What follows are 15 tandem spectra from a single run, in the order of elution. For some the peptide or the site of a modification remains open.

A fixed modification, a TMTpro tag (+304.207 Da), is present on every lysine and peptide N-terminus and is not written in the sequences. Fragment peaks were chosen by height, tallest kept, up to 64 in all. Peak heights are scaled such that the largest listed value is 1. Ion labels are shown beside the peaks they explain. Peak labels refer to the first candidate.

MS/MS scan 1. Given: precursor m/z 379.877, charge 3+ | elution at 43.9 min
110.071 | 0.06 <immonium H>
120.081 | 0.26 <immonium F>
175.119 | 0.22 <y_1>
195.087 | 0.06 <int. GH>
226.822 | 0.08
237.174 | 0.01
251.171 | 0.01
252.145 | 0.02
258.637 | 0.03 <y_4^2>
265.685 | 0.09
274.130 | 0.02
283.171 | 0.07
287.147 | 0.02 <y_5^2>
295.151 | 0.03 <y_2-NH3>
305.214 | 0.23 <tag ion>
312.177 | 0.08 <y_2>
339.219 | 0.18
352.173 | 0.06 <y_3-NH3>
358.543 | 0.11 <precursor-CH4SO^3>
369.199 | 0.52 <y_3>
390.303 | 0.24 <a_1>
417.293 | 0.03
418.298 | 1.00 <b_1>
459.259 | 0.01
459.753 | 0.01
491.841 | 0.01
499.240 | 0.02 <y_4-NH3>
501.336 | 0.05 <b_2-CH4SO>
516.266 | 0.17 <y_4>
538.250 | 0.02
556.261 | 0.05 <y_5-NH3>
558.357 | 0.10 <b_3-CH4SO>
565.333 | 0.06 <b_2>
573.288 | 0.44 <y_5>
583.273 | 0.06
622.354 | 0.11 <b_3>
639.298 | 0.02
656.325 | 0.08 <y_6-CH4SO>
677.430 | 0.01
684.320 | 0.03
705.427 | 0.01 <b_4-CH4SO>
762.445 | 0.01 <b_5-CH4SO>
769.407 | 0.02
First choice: LM[Oxidation]GFGHR, 99%

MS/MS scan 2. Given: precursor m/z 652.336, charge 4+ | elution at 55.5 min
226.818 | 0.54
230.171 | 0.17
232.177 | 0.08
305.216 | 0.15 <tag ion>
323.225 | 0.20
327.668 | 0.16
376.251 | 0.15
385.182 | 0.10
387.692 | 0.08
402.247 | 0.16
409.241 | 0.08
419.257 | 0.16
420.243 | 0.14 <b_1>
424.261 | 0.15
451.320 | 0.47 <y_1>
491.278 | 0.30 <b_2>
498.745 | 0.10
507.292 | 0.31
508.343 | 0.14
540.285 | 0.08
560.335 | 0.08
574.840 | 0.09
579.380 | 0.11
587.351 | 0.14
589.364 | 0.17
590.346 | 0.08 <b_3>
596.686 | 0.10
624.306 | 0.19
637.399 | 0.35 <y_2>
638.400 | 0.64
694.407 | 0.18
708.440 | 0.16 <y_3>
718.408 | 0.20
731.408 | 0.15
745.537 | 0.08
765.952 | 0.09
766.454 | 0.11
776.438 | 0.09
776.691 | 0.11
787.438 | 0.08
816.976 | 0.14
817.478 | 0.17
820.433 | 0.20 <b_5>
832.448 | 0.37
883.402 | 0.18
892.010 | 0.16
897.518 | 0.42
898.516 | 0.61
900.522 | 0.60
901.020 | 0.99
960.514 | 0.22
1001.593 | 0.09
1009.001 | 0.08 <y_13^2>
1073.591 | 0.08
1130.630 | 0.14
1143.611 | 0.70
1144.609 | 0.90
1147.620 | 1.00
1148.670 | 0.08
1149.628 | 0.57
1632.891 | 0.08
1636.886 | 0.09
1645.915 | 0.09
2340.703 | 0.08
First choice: DAVTEFEQHRDEHAWK, 90%
Probable co-eluting peptide: NVAEVALER (2+), giving 587.351 [y_5] | 589.364 [b_3] | 718.408 [b_4] | 817.478 [b_5] | 1001.593 [b_7] | 1130.630 [b_8]

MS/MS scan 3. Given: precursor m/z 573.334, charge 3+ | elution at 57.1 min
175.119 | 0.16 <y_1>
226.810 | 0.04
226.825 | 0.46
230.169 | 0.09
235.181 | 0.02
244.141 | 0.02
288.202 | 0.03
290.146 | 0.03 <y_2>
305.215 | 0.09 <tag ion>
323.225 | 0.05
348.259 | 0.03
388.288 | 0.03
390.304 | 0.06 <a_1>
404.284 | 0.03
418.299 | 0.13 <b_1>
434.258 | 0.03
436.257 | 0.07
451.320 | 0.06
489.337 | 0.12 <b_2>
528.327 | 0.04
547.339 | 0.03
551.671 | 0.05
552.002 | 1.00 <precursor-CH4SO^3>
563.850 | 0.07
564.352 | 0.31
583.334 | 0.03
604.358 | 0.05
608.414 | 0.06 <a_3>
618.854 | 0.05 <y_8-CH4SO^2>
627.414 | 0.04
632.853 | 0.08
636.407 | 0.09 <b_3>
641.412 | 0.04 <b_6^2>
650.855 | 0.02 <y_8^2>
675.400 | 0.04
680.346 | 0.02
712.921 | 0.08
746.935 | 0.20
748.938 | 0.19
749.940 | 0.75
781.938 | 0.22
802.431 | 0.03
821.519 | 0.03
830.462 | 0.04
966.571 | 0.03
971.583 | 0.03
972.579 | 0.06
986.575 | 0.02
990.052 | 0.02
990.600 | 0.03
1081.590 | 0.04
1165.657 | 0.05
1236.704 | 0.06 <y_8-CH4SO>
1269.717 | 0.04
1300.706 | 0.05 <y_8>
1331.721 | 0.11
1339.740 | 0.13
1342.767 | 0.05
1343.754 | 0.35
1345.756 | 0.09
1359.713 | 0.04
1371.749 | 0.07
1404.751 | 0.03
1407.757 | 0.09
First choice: IAFVNKM[Oxidation]DR, 90%

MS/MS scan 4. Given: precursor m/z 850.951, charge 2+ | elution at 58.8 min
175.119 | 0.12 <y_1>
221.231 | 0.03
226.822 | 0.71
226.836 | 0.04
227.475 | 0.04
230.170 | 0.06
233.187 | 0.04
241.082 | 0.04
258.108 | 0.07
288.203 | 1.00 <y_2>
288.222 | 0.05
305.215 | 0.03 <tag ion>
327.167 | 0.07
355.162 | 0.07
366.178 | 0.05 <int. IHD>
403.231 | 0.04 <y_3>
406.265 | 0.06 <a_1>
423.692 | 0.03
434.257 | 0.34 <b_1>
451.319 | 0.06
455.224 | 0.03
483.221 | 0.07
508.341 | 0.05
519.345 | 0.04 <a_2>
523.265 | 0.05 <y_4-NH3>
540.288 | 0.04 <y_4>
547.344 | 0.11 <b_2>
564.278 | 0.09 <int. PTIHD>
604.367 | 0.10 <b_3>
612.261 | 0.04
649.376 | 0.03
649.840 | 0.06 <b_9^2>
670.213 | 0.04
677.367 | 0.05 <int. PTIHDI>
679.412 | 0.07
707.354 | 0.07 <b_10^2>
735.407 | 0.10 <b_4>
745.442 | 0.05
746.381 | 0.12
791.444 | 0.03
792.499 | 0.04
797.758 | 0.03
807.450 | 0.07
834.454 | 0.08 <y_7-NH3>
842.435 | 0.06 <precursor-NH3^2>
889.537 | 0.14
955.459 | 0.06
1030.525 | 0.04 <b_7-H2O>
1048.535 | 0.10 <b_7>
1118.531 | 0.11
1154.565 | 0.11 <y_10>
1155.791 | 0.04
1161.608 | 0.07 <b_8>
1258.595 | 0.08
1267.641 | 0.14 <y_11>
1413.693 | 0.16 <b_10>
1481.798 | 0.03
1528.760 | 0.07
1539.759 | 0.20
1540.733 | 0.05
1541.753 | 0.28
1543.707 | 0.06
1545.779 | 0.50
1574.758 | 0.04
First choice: ELGMDPTIHDIR, 99%

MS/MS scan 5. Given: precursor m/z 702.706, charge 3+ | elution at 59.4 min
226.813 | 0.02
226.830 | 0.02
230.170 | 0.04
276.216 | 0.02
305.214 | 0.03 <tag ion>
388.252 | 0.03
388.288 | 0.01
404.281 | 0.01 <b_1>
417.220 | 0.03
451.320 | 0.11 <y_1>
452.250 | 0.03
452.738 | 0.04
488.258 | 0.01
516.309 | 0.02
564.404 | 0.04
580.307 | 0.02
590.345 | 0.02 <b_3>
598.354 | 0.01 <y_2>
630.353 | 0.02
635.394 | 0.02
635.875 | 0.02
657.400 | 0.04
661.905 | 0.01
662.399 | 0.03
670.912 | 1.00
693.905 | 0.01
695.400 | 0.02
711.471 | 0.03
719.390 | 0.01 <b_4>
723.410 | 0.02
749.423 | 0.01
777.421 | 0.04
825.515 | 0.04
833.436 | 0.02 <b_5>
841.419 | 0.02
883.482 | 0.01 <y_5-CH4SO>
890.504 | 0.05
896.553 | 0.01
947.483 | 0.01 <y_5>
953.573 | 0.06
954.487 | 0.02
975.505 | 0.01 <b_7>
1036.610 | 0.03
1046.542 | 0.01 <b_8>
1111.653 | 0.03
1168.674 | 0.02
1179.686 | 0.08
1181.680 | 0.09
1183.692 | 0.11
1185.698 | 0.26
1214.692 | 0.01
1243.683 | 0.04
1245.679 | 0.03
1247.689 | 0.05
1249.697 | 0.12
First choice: VGEENAAALGEYM[Oxidation]K, 90%
Probable co-eluting peptide: M[Oxidation]GANFLK (2+), giving 564.404 [y_2] | 580.307 [b_3] | 711.471 [y_3] | 825.515 [y_4] | 841.419 [b_5] | 896.553 [y_5] | 953.573 [y_6]

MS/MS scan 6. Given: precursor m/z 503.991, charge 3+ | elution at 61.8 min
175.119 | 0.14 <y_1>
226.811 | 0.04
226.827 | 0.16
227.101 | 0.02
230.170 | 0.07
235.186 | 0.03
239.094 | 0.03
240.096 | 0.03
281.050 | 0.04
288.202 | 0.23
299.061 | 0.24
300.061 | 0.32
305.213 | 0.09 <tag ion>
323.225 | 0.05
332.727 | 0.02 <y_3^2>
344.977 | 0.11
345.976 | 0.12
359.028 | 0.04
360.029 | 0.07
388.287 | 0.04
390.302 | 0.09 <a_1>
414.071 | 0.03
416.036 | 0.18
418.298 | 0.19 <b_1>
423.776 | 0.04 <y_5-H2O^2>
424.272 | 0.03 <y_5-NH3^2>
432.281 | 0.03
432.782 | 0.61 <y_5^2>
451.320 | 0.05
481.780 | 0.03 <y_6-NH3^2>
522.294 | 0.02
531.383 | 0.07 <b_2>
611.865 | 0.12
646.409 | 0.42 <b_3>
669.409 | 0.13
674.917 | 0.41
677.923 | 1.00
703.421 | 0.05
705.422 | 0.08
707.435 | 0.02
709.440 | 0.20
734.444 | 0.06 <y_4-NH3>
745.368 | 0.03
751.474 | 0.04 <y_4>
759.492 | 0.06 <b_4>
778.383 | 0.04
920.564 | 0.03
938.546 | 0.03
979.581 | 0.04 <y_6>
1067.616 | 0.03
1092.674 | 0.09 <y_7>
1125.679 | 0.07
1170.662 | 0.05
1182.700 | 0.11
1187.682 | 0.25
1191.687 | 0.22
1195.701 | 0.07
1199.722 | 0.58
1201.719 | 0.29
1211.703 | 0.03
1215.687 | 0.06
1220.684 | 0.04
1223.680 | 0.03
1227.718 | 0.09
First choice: IIDLSGKR, 99%

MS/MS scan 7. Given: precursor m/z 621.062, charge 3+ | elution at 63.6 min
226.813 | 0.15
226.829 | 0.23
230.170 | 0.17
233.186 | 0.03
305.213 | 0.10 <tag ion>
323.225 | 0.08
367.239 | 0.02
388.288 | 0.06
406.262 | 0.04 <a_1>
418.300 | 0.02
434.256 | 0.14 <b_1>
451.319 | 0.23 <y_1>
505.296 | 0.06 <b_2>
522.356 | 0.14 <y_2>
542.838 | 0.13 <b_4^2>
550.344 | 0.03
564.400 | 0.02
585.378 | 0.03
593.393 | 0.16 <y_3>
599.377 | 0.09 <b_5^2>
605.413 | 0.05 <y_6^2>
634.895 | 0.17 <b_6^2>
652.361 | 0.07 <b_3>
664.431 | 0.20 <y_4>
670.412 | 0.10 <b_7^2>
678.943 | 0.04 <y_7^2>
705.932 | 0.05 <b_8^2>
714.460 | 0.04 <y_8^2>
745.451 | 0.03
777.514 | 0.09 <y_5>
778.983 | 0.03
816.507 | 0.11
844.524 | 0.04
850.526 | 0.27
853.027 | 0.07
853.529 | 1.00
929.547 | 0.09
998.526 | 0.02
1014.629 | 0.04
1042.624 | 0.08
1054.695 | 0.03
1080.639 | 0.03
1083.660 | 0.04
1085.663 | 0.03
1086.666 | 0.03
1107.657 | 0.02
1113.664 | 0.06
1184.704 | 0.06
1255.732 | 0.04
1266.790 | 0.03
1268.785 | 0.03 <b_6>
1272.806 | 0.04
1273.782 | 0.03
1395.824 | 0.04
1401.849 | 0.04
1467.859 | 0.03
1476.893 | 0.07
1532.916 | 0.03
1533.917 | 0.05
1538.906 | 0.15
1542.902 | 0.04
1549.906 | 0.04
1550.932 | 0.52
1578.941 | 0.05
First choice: EAFKLAAAK, 99%

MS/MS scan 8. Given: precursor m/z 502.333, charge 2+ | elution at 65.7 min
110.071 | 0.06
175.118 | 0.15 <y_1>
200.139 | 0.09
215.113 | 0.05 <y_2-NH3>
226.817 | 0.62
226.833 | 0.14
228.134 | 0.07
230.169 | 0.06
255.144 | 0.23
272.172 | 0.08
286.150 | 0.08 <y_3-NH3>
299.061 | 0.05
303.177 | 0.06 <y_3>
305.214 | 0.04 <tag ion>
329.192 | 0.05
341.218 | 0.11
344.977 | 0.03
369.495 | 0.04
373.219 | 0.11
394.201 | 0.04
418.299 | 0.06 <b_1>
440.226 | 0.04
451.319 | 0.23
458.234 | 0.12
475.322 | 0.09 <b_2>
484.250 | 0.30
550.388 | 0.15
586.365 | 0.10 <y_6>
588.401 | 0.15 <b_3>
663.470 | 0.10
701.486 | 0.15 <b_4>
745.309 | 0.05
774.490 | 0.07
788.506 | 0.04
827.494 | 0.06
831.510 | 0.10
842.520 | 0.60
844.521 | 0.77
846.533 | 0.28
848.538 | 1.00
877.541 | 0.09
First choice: IGLLAGR, 90%

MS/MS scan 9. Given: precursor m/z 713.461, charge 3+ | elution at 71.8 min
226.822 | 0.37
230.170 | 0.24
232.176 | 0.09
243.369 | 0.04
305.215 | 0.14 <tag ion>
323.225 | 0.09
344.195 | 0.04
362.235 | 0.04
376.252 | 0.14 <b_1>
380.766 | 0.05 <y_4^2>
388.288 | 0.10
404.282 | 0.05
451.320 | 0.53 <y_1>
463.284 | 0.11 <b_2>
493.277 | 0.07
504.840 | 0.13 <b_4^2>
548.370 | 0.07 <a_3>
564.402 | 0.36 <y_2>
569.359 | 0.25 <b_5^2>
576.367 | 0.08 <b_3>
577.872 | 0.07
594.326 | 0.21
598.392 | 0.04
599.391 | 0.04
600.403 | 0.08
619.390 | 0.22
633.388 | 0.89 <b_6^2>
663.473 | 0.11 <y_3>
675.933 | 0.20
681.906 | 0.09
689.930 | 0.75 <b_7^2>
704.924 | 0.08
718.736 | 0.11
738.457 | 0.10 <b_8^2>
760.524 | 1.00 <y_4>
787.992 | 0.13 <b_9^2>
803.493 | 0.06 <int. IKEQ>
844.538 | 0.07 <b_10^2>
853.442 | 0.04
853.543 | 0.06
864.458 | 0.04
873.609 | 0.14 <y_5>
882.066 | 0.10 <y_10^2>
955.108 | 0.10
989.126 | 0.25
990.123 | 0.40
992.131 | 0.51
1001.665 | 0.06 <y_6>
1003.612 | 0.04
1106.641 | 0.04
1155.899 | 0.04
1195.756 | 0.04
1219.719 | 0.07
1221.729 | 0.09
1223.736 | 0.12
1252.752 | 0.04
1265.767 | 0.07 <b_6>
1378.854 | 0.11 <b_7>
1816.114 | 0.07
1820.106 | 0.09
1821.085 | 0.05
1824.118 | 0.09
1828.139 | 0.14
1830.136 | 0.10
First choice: ASIKEQLPVLK, 99%

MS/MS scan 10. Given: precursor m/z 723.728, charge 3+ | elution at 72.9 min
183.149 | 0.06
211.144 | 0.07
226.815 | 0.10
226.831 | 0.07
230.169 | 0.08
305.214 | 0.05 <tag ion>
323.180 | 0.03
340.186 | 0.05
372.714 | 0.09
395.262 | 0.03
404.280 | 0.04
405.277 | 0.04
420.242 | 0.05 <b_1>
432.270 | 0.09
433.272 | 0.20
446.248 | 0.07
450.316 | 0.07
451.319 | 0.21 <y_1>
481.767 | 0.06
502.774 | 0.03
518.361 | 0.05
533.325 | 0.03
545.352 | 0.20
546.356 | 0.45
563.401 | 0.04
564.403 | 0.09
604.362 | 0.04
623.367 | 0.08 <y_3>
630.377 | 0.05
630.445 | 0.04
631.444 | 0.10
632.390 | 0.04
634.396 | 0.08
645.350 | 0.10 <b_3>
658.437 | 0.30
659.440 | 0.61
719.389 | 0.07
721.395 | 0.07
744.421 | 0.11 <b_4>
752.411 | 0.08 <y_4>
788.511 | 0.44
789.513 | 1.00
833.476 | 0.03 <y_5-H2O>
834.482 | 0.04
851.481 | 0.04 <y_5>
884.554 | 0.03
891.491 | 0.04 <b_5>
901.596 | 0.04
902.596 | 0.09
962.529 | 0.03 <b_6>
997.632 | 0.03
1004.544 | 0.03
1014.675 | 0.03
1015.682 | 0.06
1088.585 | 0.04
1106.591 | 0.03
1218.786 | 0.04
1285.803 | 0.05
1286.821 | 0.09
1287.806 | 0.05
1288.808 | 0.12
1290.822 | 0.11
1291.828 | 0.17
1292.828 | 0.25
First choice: DPQVFAAGDIVEGDK, 90%
Probable co-eluting peptide: QLIPQLK (2+), giving 546.356 [b_2] | 564.403 [y_2] | 659.440 [b_3] | 789.513 [y_4] | 884.554 [b_5] | 902.596 [y_5] | 997.632 [b_6] | 1015.682 [y_6]

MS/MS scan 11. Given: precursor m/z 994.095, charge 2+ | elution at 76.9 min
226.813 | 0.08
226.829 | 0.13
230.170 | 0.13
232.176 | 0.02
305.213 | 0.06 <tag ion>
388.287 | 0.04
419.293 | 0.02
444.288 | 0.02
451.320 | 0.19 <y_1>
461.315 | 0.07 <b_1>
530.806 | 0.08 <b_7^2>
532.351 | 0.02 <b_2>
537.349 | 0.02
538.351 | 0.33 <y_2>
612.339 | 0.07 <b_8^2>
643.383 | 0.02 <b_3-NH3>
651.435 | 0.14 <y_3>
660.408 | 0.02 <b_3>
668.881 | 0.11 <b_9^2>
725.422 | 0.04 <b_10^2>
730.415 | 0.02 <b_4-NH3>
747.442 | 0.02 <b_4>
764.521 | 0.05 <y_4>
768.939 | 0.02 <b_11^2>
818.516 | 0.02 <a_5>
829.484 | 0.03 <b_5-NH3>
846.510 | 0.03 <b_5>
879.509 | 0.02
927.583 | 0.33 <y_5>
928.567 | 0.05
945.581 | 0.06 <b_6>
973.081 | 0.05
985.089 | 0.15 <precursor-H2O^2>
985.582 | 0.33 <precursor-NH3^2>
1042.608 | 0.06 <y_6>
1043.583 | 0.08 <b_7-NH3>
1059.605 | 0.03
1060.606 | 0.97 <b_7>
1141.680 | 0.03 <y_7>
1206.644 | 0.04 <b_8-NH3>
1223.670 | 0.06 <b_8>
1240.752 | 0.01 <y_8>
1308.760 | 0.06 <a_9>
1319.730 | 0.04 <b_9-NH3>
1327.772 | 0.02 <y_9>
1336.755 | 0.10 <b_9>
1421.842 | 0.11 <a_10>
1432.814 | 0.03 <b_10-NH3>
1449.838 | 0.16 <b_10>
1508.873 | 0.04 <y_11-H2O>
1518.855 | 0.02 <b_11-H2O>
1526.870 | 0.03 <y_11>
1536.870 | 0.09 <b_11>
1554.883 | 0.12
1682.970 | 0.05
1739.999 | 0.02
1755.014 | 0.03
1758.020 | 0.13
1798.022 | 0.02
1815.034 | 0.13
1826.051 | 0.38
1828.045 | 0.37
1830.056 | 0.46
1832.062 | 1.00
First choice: RAQSVVDYLISK, 99%

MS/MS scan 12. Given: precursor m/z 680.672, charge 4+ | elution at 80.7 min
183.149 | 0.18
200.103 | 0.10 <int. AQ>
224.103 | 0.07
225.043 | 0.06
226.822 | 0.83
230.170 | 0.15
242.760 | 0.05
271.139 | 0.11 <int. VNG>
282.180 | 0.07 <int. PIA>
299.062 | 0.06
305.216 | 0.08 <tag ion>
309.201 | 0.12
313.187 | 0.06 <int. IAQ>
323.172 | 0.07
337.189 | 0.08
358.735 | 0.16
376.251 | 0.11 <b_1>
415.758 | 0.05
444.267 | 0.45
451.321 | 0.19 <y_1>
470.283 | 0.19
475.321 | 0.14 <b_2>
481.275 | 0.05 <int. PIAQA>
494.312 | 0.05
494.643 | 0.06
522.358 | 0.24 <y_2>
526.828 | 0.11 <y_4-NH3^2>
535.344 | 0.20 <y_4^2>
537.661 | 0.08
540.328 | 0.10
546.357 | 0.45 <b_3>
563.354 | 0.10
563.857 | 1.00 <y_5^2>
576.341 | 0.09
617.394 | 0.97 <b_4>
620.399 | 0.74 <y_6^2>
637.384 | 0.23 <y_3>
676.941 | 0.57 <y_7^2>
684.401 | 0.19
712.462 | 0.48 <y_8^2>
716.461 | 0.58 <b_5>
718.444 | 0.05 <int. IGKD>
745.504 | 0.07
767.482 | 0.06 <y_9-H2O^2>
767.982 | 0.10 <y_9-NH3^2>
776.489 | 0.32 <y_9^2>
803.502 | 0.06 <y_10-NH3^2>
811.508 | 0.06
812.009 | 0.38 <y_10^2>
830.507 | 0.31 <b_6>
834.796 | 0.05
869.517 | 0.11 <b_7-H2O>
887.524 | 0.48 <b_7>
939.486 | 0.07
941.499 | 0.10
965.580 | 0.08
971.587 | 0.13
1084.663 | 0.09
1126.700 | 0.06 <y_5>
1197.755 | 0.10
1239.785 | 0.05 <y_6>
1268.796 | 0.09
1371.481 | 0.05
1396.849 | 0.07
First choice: AVAAVNGPIAQALIGKDAK, 50%; AVAAVNGPIAQAILGKDAK, 50%

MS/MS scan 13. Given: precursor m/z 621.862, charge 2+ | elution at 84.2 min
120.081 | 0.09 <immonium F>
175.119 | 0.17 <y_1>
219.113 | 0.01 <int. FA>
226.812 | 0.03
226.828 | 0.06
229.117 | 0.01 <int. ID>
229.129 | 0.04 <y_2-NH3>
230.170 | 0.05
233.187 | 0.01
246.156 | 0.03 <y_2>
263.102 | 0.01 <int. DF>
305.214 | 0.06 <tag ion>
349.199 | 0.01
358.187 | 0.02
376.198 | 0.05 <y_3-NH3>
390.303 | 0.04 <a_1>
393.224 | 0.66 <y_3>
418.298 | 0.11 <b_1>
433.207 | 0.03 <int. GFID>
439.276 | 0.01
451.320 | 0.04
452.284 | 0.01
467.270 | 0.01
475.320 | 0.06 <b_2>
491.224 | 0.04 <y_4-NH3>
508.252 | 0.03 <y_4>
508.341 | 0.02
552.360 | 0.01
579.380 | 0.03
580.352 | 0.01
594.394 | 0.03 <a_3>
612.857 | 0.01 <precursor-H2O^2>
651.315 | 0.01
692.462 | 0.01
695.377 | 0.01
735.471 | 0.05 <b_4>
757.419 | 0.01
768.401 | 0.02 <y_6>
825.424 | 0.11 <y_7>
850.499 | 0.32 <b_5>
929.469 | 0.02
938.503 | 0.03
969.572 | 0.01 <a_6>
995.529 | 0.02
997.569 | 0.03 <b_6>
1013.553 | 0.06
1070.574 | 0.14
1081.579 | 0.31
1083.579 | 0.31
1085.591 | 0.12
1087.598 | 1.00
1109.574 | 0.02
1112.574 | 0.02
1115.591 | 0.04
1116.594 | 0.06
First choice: LGFIDFAR, 99%

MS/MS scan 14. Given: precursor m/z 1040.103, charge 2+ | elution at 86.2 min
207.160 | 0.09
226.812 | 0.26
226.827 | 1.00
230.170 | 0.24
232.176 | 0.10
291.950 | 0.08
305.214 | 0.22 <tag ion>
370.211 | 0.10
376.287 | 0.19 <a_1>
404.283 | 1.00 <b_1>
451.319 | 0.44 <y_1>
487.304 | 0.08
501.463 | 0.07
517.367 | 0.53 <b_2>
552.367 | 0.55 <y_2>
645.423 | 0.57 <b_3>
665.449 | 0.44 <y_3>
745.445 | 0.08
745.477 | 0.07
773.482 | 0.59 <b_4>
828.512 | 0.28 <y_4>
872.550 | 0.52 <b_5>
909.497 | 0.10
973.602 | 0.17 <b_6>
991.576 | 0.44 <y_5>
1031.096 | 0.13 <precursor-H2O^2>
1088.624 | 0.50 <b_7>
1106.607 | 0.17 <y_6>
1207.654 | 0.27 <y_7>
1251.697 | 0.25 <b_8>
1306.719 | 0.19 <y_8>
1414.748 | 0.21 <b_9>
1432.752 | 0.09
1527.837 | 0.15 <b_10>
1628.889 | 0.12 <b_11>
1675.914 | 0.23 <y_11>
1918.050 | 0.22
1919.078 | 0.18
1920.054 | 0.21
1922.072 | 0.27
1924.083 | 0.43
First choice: VLQQVTDYYLTK, 99%

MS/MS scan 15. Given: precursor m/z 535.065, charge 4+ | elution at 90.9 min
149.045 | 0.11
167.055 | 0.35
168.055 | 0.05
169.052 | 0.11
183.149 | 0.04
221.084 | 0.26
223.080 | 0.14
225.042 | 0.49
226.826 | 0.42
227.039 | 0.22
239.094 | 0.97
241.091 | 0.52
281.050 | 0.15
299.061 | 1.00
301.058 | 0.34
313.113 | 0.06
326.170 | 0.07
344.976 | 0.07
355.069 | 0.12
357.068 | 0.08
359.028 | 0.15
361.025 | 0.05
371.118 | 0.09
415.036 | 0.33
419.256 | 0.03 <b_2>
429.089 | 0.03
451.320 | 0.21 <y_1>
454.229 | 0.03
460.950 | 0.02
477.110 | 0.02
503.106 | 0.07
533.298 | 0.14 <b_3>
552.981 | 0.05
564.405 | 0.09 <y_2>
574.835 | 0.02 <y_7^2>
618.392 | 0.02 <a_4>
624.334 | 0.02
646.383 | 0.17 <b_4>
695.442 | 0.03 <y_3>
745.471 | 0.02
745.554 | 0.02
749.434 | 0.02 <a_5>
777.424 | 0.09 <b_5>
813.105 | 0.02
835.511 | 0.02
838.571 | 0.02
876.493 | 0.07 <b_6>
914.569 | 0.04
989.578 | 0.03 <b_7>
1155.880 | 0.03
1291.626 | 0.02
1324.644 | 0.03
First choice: GGNLMVLPLDQMLK, 90%

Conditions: The enzyme used for digestion was trypsin. Spectra from Orbitrap Fusion Lumos.